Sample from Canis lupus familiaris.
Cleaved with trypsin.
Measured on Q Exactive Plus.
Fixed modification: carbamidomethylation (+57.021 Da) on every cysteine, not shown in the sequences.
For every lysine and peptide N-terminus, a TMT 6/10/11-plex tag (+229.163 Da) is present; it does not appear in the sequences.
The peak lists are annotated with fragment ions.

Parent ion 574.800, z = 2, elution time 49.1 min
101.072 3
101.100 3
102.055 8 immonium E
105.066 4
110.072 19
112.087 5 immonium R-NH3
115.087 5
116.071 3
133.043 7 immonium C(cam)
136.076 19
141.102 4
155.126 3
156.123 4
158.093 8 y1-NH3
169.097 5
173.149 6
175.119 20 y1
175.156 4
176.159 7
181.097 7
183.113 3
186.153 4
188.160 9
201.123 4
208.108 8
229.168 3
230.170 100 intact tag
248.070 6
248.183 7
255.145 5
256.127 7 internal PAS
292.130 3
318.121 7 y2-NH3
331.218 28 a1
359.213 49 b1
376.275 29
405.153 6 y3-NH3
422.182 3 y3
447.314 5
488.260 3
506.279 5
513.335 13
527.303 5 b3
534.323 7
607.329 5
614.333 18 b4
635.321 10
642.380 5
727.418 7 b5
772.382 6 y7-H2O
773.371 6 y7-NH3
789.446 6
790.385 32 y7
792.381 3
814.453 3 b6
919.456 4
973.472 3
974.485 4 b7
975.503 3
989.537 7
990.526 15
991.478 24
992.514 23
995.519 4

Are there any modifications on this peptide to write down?
No, there is none to report.

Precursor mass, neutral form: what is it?
(m/z − 1.00728) × 2 = 1147.585 Da.

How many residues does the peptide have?
The peptide has 8 residues.

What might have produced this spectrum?
EPASISCR 0.99